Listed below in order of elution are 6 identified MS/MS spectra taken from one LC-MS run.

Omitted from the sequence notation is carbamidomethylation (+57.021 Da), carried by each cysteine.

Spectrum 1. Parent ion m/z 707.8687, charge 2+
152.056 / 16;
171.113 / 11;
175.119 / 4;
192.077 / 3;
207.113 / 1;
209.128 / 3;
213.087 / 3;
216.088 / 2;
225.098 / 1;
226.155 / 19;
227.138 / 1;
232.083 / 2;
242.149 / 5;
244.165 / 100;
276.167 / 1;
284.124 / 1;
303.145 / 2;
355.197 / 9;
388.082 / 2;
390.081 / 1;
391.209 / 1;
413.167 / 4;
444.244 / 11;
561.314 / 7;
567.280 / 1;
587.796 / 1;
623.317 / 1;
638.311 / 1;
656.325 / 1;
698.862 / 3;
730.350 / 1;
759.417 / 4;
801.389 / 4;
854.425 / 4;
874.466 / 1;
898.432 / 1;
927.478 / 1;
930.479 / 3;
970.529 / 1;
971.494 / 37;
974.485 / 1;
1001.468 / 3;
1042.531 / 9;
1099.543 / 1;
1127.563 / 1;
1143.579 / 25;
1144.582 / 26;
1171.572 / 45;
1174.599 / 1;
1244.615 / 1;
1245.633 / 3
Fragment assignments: {"y2": 244.165, "y4": 444.244, "y6": 656.325, "y8": 854.425, "y11": 1244.615, "b2": 171.113, "b3": 242.149, "b5": 561.314, "b7": 759.417, "b9": 971.494, "b10": 1042.531, "b11": 1171.572, "y2-H2O": 226.155, "y2-NH3": 227.138, "y3-H2O": 355.197, "y6-H2O": 638.311, "a11": 1143.579, "parent-H2O++": 698.862, "int PD": 213.087, "int PDA": 284.124, "int AYR": 391.209, "int PDAE": 413.167, "a11 M+1": 1144.582}
Candidate peptides:
  AVAYRPTPDAEPK (99%)
Mods: none
Elemental formula: C63H99N17O20
Calculated mass: 1413.7252 Da
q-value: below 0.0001
Precursor neutral mass: 1413.723 Da

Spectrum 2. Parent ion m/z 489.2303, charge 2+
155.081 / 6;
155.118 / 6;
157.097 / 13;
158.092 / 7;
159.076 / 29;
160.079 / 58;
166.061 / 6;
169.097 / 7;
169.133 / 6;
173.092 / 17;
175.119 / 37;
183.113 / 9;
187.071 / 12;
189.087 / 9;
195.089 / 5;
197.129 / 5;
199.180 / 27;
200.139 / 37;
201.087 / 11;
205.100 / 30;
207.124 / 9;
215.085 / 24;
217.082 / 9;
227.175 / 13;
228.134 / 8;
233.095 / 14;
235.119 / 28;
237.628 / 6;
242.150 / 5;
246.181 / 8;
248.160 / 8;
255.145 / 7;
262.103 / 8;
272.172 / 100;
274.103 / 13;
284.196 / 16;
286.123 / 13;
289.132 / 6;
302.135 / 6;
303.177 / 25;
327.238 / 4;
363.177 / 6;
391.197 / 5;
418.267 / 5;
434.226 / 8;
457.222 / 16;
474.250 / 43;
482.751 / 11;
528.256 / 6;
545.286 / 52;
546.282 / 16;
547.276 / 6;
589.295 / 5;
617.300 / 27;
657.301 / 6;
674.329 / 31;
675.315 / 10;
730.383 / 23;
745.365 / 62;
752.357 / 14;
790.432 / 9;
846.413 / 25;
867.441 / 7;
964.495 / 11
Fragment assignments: {"y1": 175.119, "y4": 474.250, "y4++": 237.628, "y5": 545.286, "y6": 674.329, "y7": 745.365, "y8": 846.413, "b2": 233.095, "y1-NH3": 158.092, "y2-NH3": 289.132, "y4-NH3": 457.222, "y5-NH3": 528.256, "y6-NH3": 657.301, "b2-H2O": 215.085, "b3-H2O": 286.123, "a2": 205.100, "int TAE": 302.135}
Candidate peptides:
  MTAEAPAMR (99%)
Mods: none
Elemental formula: C39H68N12O13S2
Calculated mass: 976.4470 Da
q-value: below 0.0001
Precursor neutral mass: 976.446 Da
Probable second peptide in the scan: GVSEGAPHLAAGDGAR, charge 3, m/z 488.91; its peaks: b2 157.097, y3 303.177, y7 617.300, y8 730.383, y9 867.441, y10 964.495

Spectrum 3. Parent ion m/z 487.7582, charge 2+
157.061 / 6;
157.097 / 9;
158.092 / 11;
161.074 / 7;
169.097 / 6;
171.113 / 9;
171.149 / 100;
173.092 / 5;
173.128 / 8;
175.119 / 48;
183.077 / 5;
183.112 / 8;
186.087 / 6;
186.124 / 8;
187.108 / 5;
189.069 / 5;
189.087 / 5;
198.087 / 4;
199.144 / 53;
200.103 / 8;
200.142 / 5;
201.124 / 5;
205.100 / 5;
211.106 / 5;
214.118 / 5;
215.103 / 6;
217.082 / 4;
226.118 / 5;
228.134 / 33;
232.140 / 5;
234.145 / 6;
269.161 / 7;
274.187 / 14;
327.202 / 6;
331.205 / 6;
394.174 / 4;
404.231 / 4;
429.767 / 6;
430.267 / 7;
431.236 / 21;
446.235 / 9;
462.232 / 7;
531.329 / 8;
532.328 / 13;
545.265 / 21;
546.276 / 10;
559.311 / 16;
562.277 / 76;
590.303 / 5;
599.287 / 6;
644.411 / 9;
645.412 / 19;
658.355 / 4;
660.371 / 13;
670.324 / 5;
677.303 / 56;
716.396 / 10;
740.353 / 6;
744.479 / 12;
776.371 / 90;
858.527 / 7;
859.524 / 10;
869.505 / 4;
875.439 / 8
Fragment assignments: {"y1": 175.119, "y4": 431.236, "y5": 562.277, "y6": 677.303, "y7": 776.371, "y8": 875.439, "b2": 199.144, "y1-NH3": 158.092, "a2": 171.149, "int MG-CO": 161.074, "int GQ": 186.087, "int VD-CO": 187.108, "int MG": 189.069, "int QA": 200.103, "int VD": 215.103}
Candidate peptides:
  VVVDMGQAR (99%)
Mods: none
Elemental formula: C40H71N13O13S
Calculated mass: 973.5015 Da
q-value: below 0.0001
Precursor neutral mass: 973.502 Da

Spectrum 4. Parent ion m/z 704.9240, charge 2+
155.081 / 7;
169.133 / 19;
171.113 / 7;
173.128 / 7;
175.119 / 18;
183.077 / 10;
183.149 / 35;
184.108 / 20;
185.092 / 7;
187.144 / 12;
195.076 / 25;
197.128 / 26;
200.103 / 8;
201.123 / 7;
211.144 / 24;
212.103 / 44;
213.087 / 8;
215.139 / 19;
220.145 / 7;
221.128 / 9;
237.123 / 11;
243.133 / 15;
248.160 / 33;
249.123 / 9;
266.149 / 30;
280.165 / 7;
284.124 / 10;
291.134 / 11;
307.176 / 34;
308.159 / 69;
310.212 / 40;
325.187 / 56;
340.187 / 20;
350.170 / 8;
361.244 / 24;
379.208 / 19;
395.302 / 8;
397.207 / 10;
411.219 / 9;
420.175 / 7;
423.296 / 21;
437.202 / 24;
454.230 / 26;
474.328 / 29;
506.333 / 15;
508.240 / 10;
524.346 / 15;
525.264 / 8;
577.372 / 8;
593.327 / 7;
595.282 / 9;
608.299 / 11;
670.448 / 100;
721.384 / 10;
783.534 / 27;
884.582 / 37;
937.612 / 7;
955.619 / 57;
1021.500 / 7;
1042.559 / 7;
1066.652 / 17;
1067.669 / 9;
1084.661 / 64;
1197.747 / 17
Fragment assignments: {"y2": 248.160, "y3": 361.244, "y4": 474.328, "y6": 670.448, "y7": 783.534, "y8": 884.582, "y9": 955.619, "y10": 1084.661, "y11": 1197.747, "b2": 212.103, "b3": 325.187, "b4": 454.230, "b5": 525.264, "y9-H2O": 937.612, "y10-H2O": 1066.652, "b2-NH3": 195.076, "b3-H2O": 307.176, "b3-NH3": 308.159, "b4-NH3": 437.202, "b5-NH3": 508.240, "b6-H2O": 608.299, "b7-H2O": 721.384, "a2": 184.108, "int PV-CO": 169.133, "int PL-CO": 183.149, "int TL-CO": 187.144, "int PV": 197.128, "int PL": 211.144, "int TL": 215.139, "int LE": 243.133, "int LPV": 310.212, "int PLE": 340.187, "int LPVL": 423.296, "int PVLLT": 524.346}
Candidate peptides:
  NPLEATLPVLLTK (99%)
Mods: none
Elemental formula: C65H113N15O19
Calculated mass: 1407.8337 Da
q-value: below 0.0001
Precursor neutral mass: 1407.833 Da

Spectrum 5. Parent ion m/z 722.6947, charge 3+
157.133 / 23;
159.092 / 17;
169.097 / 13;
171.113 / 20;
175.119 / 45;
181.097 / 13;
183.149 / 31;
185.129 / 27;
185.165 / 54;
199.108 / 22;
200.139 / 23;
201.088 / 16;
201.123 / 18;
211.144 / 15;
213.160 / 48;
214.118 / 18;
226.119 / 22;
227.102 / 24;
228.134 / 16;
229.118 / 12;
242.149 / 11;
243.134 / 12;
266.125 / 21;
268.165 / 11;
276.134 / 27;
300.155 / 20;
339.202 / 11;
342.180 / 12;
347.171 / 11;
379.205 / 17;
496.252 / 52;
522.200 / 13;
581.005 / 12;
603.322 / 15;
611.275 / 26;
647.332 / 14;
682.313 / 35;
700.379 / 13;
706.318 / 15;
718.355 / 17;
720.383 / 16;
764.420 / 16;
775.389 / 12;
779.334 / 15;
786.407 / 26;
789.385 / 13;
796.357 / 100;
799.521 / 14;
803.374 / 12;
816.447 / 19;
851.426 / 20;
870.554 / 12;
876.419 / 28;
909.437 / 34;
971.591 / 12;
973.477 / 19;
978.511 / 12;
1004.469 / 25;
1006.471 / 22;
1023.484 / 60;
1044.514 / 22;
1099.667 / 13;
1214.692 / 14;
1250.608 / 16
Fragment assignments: {"y1": 175.119, "y4": 496.252, "y5": 611.275, "y6": 682.313, "y7": 796.357, "y8": 909.437, "y9": 1023.484, "y12": 1250.608, "b2": 185.129, "b6": 706.318, "b7": 803.374, "b9": 973.477, "b10": 1044.514, "y7-NH3": 779.334, "a2": 157.133, "int GAV": 228.134, "int IGA": 242.149, "int PIG": 268.165, "int PIGA": 339.202, "int AFQ": 347.171, "int FQMD": 522.200}
Candidate peptides:
  IAFQMDPIGAVNINADSSFR (99%)
Mods: none
Elemental formula: C95H148N26O30S
Calculated mass: 2165.0575 Da
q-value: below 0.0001
Precursor neutral mass: 2165.062 Da

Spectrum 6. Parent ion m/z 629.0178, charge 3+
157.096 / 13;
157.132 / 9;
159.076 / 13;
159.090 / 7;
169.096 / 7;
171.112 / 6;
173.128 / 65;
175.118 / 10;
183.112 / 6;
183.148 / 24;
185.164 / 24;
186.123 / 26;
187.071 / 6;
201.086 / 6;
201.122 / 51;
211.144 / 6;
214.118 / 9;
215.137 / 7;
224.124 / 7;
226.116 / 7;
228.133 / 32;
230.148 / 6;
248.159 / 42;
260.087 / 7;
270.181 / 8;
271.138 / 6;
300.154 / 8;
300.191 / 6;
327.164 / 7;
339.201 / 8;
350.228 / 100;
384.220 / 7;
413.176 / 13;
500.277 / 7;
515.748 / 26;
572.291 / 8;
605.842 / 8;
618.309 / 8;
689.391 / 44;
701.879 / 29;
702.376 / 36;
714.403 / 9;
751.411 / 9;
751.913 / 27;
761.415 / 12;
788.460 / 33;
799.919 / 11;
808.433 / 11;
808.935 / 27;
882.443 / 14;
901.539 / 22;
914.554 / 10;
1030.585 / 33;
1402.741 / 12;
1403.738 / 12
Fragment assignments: {"y2": 248.159, "y6": 689.391, "y7": 788.460, "y8": 901.539, "y9": 1030.585, "y13": 1402.741, "y13++": 701.879, "y14++": 751.411, "y15++": 808.433, "b2": 157.096, "b3": 270.181, "b4": 384.220, "y2-H2O": 230.148, "y15-NH3++": 799.919, "int GDS": 260.087, "int NVG": 271.138, "y13++ M+1": 702.376, "y13 M+1": 1403.738}
Candidate peptides:
  GVINVGDSIEIVGIRDTK (99%)
Mods: none
Elemental formula: C81H141N23O28
Calculated mass: 1884.0316 Da
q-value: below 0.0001
Precursor neutral mass: 1884.032 Da

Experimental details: The study covers Alteromonas macleodii and Ruegeria pomeroyi DSS-3. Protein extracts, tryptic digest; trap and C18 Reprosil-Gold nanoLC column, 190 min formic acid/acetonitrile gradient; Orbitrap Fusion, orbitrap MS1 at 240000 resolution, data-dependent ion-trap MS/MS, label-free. Conditions of this sample: strain: DSS-3; material: cells; medium: glucose + acetate. The protein sample was treated with trypsin for digestion. Data acquired on Orbitrap Fusion.